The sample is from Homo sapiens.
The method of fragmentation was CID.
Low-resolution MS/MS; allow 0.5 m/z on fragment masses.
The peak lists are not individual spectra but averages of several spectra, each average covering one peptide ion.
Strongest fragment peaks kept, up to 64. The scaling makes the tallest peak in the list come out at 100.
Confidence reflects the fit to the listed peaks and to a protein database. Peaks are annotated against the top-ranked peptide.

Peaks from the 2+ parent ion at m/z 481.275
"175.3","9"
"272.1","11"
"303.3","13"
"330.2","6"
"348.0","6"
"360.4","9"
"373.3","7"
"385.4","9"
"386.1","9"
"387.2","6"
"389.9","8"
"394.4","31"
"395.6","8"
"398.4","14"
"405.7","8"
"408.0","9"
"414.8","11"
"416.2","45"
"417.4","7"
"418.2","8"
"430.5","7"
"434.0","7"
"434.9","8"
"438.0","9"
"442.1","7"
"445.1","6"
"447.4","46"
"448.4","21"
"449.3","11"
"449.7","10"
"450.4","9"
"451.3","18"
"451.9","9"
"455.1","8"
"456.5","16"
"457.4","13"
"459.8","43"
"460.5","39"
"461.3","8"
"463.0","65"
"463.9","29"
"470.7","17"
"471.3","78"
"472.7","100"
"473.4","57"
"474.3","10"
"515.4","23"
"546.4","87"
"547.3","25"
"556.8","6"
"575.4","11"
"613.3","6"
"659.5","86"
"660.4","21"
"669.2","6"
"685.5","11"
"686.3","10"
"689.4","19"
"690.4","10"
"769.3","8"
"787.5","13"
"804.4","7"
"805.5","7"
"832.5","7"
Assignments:
175.3 → y1 or b2
303.3 → b3
330.2 → y6^2
360.4 → y3
394.4 → y7^2 or b8^2
398.4 → b4-H2O
416.2 → b4
417.4 → b4 isotope
438.0 → y8^2
447.4 → y4
472.7 → p-H2O^2
515.4 → b5
546.4 → y5
547.3 → y5 isotope
659.5 → y6
660.4 → y6 isotope
787.5 → b8 or y7
Likeliest peptide: SSKLVSANR
Probability: 0.99
Mods: none
Formula: C39H72N14O14
Theoretical neutral mass: 960.5352 Da
Backbone bonds with an ion: 5 of 8
Protein: Antithrombin-III (SERPINC1, P01008)
Protein positions: 169-177
Stretches of unproven order: S2-K3, A7-R9